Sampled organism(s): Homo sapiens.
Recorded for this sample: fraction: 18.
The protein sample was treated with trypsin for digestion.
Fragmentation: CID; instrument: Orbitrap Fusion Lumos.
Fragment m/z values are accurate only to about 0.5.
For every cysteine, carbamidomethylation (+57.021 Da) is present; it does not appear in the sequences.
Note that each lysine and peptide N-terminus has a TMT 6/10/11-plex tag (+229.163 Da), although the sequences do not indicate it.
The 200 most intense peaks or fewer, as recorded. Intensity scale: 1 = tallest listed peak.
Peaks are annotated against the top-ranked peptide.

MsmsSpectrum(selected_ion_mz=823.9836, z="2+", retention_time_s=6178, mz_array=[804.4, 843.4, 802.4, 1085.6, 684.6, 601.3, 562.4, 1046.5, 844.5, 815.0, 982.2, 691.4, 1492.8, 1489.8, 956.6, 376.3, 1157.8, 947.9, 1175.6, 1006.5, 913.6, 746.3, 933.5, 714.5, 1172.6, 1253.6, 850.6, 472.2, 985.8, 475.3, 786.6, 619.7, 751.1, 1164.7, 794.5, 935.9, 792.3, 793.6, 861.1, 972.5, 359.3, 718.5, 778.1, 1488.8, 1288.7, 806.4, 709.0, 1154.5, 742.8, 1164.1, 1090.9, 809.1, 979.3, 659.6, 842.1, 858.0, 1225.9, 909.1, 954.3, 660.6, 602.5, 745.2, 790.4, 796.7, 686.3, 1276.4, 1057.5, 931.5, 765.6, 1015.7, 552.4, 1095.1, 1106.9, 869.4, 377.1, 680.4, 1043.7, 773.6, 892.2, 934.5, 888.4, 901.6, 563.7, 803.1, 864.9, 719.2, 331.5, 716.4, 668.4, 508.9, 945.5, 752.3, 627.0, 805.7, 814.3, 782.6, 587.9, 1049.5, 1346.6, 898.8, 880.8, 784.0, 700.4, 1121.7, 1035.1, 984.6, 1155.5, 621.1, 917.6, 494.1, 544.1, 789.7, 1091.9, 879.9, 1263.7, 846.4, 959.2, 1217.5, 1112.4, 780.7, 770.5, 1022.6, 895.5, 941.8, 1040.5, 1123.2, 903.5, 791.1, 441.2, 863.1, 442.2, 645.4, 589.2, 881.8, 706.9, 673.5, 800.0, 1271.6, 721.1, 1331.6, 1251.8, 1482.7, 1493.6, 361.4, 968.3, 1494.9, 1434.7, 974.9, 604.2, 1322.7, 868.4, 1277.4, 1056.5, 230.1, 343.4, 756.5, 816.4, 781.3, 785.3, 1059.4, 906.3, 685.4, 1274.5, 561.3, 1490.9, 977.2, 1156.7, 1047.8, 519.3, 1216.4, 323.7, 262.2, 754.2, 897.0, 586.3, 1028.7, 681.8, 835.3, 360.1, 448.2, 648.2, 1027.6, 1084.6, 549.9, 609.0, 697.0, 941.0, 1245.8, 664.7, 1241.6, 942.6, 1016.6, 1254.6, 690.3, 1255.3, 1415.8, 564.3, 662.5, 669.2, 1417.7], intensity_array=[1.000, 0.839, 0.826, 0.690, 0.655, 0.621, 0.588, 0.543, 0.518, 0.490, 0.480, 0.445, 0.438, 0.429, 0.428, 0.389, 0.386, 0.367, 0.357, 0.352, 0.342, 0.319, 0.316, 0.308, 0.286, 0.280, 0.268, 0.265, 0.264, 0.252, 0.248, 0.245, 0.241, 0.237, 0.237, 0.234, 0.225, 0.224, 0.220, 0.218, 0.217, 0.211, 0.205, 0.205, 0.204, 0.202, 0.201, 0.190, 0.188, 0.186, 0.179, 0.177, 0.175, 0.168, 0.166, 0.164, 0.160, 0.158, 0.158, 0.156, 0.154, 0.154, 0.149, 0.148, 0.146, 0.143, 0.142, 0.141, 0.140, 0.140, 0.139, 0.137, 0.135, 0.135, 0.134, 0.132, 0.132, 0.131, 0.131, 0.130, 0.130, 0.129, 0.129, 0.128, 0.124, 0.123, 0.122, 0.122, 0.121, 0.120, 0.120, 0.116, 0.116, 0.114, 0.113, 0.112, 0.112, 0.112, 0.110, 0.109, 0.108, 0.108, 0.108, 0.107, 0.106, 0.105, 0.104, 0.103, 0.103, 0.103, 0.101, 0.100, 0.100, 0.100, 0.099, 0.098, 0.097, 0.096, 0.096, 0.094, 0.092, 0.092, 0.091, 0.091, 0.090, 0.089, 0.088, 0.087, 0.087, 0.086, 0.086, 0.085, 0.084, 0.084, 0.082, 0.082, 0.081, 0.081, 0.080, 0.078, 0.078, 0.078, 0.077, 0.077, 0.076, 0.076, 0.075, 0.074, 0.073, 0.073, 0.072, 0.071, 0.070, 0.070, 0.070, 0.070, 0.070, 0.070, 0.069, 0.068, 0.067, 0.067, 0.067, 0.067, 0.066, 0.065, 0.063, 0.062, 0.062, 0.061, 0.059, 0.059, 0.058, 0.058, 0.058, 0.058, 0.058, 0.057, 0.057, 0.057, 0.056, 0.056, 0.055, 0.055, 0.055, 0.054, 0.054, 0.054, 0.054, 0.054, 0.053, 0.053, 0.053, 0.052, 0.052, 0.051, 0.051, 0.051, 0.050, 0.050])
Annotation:
y1	376.3
y2	475.3
y3	562.4
y4	691.4
y5	804.4
y6	933.5
y7	1046.5
y8	1175.6
y9	1288.7
b1	359.3
b2	472.2
b3	601.3
b4	714.5
b5	843.4
b6	956.6
b7	1085.6
b8	1172.6
b9	1271.6
y7-H2O	1028.7
b8-H2O	1154.5
b9-H2O	1253.6
precursor-H2O++	815.0
b1 isotope	360.1
y1 isotope	377.1
b5 isotope	844.5
y6 isotope	934.5
b8-H2O isotope	1155.5
b9-H2O isotope	1254.6
Proposed peptides:
1) ELELELESVK (0.99)
PTMs: only the fixed ones | Cleavages seen: 9 of 9 | From protein: Centriole and centriolar satellite protein OFD1 (OFD1, O75665) | Neutral mass: 1645.953 Da